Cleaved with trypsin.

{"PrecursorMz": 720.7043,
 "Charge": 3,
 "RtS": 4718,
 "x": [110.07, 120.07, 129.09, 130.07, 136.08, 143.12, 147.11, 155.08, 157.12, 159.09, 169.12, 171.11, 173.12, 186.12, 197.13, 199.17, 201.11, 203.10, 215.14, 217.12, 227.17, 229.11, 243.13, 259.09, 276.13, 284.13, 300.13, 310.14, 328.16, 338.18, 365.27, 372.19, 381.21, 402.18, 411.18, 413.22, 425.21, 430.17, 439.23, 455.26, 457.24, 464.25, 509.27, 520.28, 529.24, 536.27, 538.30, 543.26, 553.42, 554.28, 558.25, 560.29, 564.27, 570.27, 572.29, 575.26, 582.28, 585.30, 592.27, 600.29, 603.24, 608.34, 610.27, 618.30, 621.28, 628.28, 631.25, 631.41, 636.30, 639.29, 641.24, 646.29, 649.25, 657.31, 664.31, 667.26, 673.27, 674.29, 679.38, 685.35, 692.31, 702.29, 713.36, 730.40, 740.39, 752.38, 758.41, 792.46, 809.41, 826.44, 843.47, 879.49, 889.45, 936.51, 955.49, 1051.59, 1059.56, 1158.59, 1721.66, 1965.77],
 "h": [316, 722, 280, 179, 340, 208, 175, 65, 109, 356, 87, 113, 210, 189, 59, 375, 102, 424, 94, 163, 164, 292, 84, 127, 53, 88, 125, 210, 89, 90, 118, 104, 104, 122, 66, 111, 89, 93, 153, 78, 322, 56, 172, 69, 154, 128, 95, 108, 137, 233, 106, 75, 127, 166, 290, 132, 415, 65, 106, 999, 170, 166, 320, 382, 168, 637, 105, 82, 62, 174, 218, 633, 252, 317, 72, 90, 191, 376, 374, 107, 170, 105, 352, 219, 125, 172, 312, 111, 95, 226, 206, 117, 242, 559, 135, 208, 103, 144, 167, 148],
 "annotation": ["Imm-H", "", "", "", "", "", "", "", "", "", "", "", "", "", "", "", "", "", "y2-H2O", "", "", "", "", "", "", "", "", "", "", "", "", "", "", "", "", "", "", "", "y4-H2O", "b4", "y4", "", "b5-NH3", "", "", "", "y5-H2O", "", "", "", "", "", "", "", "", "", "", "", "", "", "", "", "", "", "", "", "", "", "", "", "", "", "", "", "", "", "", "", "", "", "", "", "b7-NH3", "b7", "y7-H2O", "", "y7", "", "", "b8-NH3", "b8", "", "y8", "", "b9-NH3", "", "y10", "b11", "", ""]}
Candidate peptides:
* IINNAFGIEEGLMTTVHSIT | probable, 90%
Elemental formula: C95H154N24O31S; Error: -1.0 ppm; Cleavages seen: 8 of 19; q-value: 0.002